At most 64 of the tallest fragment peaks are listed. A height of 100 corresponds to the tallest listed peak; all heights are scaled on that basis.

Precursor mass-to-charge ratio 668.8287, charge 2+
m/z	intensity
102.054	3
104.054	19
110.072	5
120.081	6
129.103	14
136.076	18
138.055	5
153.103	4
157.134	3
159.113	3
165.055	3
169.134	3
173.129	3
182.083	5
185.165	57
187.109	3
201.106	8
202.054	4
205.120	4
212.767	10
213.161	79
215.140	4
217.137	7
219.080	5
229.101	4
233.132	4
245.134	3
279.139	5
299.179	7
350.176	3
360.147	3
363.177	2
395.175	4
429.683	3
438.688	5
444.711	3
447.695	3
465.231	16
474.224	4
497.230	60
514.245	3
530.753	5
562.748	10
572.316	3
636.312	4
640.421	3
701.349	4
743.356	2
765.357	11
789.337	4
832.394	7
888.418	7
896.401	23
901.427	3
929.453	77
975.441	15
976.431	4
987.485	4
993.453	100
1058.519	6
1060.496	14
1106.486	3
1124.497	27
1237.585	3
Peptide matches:
1. VLMPMERQM(ox)SV (99%)
PTMs: oxidation on M9
Chemical formula: C55H97N15O17S3
Monoisotopic mass: 1335.6349 Da
Precursor error: +5.9 ppm
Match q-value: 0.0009
Protein match: Cyclic AMP-responsive element-binding protein 5 (CREB5, Q02930)
Taxon: Homo sapiens
Measured neutral mass: 1335.643 Da
Order taken from the database: R7-M9, S10-V11
Labelled peaks: 205.120 is y2, 636.312 is y5, 765.357 is y6, 896.401 is y7, 993.453 is y8, 497.230 is y8++, 1124.497 is y9, 562.748 is y9++, 1237.585 is y10, 213.161 is b2, 701.349 is b6, 187.109 is y2-H2O, 572.316 is y5-CH4SO, 929.453 is y8-CH4SO, 975.441 is y8-H2O, 976.431 is y8-NH3, 465.231 is y8-CH4SO++, 1060.496 is y9-CH4SO, 1106.486 is y9-H2O, 530.753 is y9-CH4SO++, 185.165 is a2, 201.106 is internal MP-CO, 217.137 is internal LM-CO, 229.101 is internal MP, 245.134 is internal LM, 514.245 is internal PMER, 789.337 is internal PMERQM(ox), 102.054 is immonium E, 104.054 is immonium M

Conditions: Sample origin: Homo sapiens. Sample conditions: extract: MHC class I immunoprecipitated peptides. Digestion protocol: none (no protease). Measurements were performed with orbitrap as the instrument.